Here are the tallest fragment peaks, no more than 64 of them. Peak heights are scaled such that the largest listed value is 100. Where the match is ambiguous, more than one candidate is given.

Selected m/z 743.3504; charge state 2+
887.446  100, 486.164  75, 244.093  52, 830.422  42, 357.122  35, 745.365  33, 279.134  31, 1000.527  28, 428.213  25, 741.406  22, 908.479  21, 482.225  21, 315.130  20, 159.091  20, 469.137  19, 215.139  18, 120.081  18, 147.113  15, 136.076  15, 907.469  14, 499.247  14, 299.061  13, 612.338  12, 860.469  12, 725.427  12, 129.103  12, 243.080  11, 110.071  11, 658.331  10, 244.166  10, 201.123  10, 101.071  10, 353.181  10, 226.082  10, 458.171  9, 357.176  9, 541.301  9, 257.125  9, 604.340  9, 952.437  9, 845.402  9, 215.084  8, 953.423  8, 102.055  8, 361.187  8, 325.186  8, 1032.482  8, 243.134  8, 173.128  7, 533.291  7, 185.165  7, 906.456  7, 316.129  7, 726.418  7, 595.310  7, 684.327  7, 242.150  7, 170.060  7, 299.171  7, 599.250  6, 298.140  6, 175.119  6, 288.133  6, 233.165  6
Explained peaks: 147.113 y(1) +K | 533.291 y(5) | 830.422 y(8) +PEA | 887.446 y(9) +G | 1000.527 y(10) +L | 243.080 b(2) +C(pyrocam)V | 357.122 b(3) +N | 486.164 b(4) +E | 599.250 b(5) +L | 129.103 y(1)-H2O | 469.137 b(4)-NH3 | 215.084 a(2) | 458.171 a(4) | 298.140 int. PEA | 357.176 int. NEL | 102.055 E immonium
What it could be:
* C(pyrocam)VNELGPEASEAVK | moderate
Precursor neutral mass: 1484.686 Da

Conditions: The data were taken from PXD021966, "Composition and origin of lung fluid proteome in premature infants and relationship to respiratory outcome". Derived from Homo sapiens. Global proteomics of tracheal aspirate and plasma from intubated extremely premature infants with lung injury, to find the composition and origin of lung fluid proteins and candidate biomarkers of later respiratory outcome. This deposit contains tracheal aspirate and plasma runs from different infants. Experimental condition: material: tracheal aspirate; clinical group: intubated premature infant with lung injury. The protein sample was treated with trypsin for digestion. Mass spectrometer: Q Exactive. Fragmentation method: HCD.